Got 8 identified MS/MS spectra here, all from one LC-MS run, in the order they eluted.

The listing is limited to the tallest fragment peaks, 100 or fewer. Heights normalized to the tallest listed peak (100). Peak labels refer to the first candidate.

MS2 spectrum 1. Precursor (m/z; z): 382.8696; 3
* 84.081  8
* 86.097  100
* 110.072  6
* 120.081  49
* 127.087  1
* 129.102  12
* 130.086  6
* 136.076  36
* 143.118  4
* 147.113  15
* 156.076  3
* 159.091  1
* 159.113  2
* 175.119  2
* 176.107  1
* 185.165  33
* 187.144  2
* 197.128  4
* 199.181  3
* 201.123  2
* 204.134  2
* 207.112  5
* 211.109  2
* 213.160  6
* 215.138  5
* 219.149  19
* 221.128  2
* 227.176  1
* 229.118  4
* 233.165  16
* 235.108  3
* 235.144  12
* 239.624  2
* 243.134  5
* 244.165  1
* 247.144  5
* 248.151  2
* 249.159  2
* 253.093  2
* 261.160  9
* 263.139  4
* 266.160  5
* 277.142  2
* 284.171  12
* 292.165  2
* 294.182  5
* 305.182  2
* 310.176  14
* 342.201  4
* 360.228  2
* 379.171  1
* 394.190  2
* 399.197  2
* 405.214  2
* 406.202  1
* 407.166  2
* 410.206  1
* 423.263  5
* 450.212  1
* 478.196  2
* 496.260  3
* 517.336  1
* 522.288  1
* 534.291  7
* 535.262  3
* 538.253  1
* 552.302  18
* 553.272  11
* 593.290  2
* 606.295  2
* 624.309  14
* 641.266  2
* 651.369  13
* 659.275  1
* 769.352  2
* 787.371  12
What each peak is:
* 147.11 = y1 +K
* 284.17 = y2 +H
* 399.20 = y3 +D
* 553.27 = y5 +GP
* 277.14 = y5++
* 624.31 = y6 +A
* 787.37 = y7 +Y
* 394.19 = y7++
* 261.16 = b2 +LF
* 360.23 = b3 +V
* 129.10 = y1-H2O
* 130.09 = y1-NH3
* 266.16 = y2-H2O
* 239.62 = y4-H2O++
* 535.26 = y5-H2O
* 606.30 = y6-H2O
* 233.17 = a2
* 207.11 = internal YA-CO
* 219.15 = internal FV-CO
* 235.11 = internal YA
* 235.14 = internal VY-CO
* 247.14 = internal FV
* 253.09 = internal DH
* 263.14 = internal VY
* 407.17 = internal GPDH
* 410.21 = internal FVY
* 84.08 = immonium K-NH3
* 86.10 = immonium L/I
* 110.07 = immonium H
* 120.08 = immonium F
* 136.08 = immonium Y
Rank 1: LFVYAGPDHK (0.99)
Neutral mass: 1145.587 Da

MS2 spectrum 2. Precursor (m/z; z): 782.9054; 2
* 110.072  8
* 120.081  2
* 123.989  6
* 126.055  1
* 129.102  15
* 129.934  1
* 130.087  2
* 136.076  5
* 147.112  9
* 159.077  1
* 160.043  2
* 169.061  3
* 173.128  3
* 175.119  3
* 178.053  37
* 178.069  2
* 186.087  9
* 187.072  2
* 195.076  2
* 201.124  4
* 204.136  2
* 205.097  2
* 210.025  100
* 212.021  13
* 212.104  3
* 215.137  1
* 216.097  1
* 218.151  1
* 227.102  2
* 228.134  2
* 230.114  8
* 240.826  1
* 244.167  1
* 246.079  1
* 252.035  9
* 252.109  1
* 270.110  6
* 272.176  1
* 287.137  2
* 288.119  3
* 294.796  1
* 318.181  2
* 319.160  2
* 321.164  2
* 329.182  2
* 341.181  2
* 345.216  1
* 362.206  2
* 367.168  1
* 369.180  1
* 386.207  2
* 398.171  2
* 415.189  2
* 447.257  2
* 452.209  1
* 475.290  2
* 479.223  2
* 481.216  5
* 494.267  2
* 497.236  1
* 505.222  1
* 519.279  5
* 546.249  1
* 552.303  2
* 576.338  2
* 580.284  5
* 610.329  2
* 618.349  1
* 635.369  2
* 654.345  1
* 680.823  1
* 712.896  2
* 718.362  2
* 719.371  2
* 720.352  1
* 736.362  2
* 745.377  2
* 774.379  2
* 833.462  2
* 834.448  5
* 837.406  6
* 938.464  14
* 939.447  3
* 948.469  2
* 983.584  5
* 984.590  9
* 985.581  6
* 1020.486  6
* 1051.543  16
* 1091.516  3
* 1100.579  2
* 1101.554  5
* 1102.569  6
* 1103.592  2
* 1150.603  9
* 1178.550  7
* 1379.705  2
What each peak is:
* 147.11 = y1 +K
* 362.21 = y4 +GGT
* 475.29 = y5 +L
* 576.34 = y6 +T
* 736.36 = y7 +C(cam)
* 837.41 = y8 +T
* 938.46 = y9 +T
* 1051.54 = y10 +L
* 1150.60 = y11 +V
* 1379.71 = y13 +TQ
* 186.09 = b2 +GQ
* 287.14 = b3 +T
* 415.19 = b4 +Q
* 129.10 = y1-H2O
* 130.09 = y1-NH3
* 718.36 = y7-H2O
* 745.38 = y14-H2O++
* 169.06 = b2-NH3
* 270.11 = b3-NH3
* 398.17 = b4-NH3
* 497.24 = b5-NH3
* 610.33 = b6-NH3
* 774.38 = prec-NH3++
* 216.10 = internal GGT
* 228.13 = internal LGG
* 329.18 = internal TQV
Rank 1: GQTQVLTTC(cam)TLGGTK (0.99)
Neutral mass: 1563.796 Da

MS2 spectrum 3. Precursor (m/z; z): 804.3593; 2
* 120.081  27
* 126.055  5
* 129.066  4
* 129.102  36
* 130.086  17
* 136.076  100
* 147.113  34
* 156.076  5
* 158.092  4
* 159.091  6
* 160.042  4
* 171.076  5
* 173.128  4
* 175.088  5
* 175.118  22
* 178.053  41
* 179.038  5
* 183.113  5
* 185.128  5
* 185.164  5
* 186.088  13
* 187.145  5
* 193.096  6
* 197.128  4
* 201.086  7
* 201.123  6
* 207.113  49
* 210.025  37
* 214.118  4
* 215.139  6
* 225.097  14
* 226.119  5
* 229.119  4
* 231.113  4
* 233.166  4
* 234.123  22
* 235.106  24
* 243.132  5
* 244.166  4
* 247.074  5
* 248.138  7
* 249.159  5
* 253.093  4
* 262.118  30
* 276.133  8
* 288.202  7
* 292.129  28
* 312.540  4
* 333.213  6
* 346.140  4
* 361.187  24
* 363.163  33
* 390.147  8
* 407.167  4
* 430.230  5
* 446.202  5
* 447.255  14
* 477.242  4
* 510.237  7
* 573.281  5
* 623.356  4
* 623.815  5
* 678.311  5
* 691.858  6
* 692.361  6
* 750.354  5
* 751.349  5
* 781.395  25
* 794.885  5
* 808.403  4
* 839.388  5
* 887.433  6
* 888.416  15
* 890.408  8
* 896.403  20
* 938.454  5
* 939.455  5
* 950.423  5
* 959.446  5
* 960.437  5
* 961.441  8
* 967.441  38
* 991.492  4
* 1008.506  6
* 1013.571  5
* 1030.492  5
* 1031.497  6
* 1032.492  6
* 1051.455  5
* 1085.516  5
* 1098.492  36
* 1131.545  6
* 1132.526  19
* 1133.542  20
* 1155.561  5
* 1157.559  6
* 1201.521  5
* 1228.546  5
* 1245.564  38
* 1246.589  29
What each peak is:
* 147.11 = y1 +K
* 333.21 = y3 +SV
* 447.26 = y4 +N
* 781.40 = y7 +NGY
* 896.40 = y8 +D
* 967.44 = y9 +A
* 1098.49 = y10 +M
* 1245.56 = y11 +F
* 235.11 = b2 +AY
* 363.16 = b3 +Q
* 510.24 = b4 +F
* 129.10 = y1-H2O
* 130.09 = y1-NH3
* 430.23 = y4-NH3
* 950.42 = y9-NH3
* 1228.55 = y11-NH3
* 678.31 = y12-H2O++
* 346.14 = b3-NH3
* 207.11 = a2
* 248.14 = internal QF-CO
* 276.13 = internal QF
* 292.13 = internal YQ
* 120.08 = immonium F
* 136.08 = immonium Y
Rank 1: AYQFMADNGYNSVK (0.99)
Neutral mass: 1606.704 Da

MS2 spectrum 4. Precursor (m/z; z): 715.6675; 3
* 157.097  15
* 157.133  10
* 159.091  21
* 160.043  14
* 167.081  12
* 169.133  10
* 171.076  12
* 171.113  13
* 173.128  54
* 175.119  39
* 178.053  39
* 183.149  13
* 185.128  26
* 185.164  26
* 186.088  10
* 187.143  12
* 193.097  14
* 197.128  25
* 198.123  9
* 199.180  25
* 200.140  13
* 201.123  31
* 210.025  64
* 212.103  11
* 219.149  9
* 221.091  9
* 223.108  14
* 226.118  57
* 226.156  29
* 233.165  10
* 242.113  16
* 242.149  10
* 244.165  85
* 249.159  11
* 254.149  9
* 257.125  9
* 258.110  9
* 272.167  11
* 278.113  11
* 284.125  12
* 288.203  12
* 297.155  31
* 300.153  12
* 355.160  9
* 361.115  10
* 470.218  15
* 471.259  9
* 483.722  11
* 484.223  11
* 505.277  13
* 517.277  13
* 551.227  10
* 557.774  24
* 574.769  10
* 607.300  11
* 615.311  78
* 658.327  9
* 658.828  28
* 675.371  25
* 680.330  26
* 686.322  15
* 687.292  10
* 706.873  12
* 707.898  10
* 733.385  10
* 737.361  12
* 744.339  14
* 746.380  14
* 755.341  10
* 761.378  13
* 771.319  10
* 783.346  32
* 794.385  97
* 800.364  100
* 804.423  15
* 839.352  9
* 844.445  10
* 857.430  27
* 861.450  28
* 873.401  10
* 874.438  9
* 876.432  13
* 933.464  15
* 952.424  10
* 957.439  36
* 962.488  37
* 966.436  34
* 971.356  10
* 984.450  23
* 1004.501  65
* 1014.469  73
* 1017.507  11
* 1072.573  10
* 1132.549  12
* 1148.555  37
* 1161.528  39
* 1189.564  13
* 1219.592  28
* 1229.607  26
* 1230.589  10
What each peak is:
* 244.17 = y2 +PK
* 517.28 = y4 +C(cam)L
* 737.36 = y6 +GY
* 794.39 = y7 +G
* 957.44 = y8 +Y
* 1014.47 = y9 +G
* 1161.53 = y10 +F
* 171.11 = b2 +IG
* 686.32 = b6
* 800.36 = b7 +N
* 984.45 = b9 +PS
* 226.16 = y2-H2O
* 254.15 = b3-H2O
* 783.35 = b7-NH3
* 966.44 = b9-H2O
* 483.72 = b9-H2O++
* 658.33 = a6
* 278.11 = internal GYG
* 484.22 = b9-H2O++ iso1
Rank 1: IGTHYNNPSFGYGGYC(cam)LPK (0.99)
Neutral mass: 2143.981 Da

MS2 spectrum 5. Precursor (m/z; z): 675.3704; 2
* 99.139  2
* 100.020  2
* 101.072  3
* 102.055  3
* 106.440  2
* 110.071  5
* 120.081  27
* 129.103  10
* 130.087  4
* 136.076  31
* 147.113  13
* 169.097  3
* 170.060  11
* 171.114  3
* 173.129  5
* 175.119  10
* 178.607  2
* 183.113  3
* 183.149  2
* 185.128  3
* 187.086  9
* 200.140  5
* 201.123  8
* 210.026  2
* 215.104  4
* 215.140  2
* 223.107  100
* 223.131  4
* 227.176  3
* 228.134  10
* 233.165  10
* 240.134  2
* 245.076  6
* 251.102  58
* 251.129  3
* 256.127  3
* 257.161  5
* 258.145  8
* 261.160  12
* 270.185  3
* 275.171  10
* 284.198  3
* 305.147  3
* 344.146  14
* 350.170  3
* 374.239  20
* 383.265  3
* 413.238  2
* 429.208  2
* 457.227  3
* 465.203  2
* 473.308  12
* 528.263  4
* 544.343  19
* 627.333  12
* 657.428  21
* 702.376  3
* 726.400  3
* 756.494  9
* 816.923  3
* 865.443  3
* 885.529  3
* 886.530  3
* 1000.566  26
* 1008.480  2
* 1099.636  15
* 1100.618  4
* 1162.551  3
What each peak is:
* 147.11 = y1 +K
* 275.17 = y2 +Q
* 374.24 = y3 +V
* 473.31 = y4 +V
* 544.34 = y5 +A
* 657.43 = y6 +L
* 756.49 = y7 +V
* 1000.57 = y9 +DE
* 1099.64 = y10 +V
* 251.10 = b2 +SY
* 350.17 = b3 +V
* 129.10 = y1-H2O
* 130.09 = y1-NH3
* 257.16 = y2-H2O
* 258.15 = y2-NH3
* 223.11 = a2
* 171.11 = internal AV
* 185.13 = internal LA
* 200.14 = internal VQ-CO
* 215.10 = internal VD
* 228.13 = internal VQ
* 245.08 = internal DE
* 284.20 = internal VLA
* 344.15 = internal VDE
* 383.27 = internal VLAV
* 413.24 = internal EVLA
* 457.23 = internal DEVL
* 101.07 = immonium Q
* 102.06 = immonium E
* 136.08 = immonium Y
Rank 1: SYVDEVLAVVQK (0.99)
Neutral mass: 1348.726 Da

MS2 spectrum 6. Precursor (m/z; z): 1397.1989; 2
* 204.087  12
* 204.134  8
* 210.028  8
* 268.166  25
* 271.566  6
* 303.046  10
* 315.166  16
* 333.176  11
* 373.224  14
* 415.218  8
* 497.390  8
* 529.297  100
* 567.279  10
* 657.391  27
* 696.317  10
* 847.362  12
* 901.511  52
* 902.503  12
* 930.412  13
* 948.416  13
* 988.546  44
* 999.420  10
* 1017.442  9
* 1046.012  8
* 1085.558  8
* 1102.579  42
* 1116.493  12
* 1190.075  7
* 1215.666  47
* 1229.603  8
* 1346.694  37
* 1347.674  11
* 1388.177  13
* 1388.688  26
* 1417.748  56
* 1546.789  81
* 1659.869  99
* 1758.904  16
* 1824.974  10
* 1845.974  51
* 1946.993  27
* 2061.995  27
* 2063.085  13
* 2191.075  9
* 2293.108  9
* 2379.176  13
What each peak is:
* 204.13 = y2 +GK
* 333.18 = y3 +E
* 529.30 = y5 +PV
* 657.39 = y6 +K
* 901.51 = y8 +PF
* 988.55 = y9 +S
* 1102.58 = y10 +N
* 1215.67 = y11 +L
* 1346.69 = y12 +M
* 1417.75 = y13 +A
* 1546.79 = y14 +E
* 1659.87 = y15 +I
* 1845.97 = y17 +SV
* 1946.99 = y18 +T
* 2191.08 = y20 +ED
* 2379.18 = y22 +ST
* 1190.08 = y22++
* 415.22 = b4
* 847.36 = b8
* 948.42 = b9 +T
* 315.17 = y3-H2O
* 1085.56 = y10-NH3
* 268.17 = b3-H2O
* 930.41 = b9-H2O
* 1017.44 = b10-H2O
* 1116.49 = b11-H2O
* 1229.60 = b12-H2O
* 1388.18 = prec-H2O++
* 1388.69 = prec-NH3++
* 373.22 = internal PFK
Rank 1: ATIESTEDTSVIEAMLNSPFKPVEGK (0.99)
Neutral mass: 2792.383 Da

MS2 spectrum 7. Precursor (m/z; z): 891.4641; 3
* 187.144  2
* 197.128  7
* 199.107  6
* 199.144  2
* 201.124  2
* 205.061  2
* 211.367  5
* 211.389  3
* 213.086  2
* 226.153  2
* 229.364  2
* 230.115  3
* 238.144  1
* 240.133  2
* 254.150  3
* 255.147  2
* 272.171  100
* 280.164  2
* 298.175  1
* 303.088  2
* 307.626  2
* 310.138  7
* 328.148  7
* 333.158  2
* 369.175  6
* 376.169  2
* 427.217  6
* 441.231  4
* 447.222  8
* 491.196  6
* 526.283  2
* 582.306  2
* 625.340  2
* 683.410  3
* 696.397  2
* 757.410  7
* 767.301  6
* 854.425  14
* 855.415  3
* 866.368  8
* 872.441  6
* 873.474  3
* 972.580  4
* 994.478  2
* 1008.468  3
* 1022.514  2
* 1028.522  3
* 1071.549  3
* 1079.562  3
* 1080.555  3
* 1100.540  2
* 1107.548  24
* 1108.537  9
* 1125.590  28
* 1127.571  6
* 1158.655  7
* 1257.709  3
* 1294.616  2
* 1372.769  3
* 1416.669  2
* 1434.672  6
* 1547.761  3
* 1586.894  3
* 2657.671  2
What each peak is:
* 272.17 = y2 +PR
* 757.41 = y7
* 872.44 = y8 +D
* 1028.52 = y10 +GV
* 1125.59 = y11 +P
* 1008.47 = b8
* 1107.55 = b9 +V
* 1434.67 = b12 +PTE
* 1547.76 = b13 +L
* 255.15 = y2-NH3
* 298.18 = y5-H2O++
* 854.43 = y8-H2O
* 855.42 = y8-NH3
* 1108.54 = y11-NH3
* 1416.67 = b12-H2O
* 197.13 = internal VP
* 199.11 = internal PT
* 213.09 = internal DP
* 310.14 = internal PTE-H2O
* 328.15 = internal PTE
* 369.18 = internal PGVD
* 441.23 = internal PTEL
* 767.30 = internal PMFDFE
Rank 1: KIPMFDFEVPTELPGVDSGILDPR (0.90)
Neutral mass: 2671.370 Da

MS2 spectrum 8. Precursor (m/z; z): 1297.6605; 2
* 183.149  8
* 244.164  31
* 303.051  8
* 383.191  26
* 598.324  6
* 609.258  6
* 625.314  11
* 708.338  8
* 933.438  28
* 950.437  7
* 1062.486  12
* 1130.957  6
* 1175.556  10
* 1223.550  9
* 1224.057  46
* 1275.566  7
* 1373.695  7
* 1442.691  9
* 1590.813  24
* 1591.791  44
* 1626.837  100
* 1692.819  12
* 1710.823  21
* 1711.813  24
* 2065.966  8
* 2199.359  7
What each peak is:
* 609.26 = y5
* 933.44 = y8 +PQV
* 1062.49 = y9 +E
* 1175.56 = y10 +I
* 1373.70 = y12 +VV
* 1626.84 = y15 +PGV
Rank 1: FTFTQTEIPGVVVIEPQVFGDDR (0.90)
Neutral mass: 2593.306 Da

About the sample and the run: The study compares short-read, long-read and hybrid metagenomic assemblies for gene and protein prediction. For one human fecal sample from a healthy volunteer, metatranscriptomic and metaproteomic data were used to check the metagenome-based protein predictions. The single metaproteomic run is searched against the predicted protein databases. Experimental condition: organism: human gut metagenome; material: feces; clinical group: healthy; extract: protein fraction from sequential DNA/RNA/protein extraction, in-gel tryptic digest. Cleaved with trypsin. The experiment used Q Exactive HF as its mass spectrometer.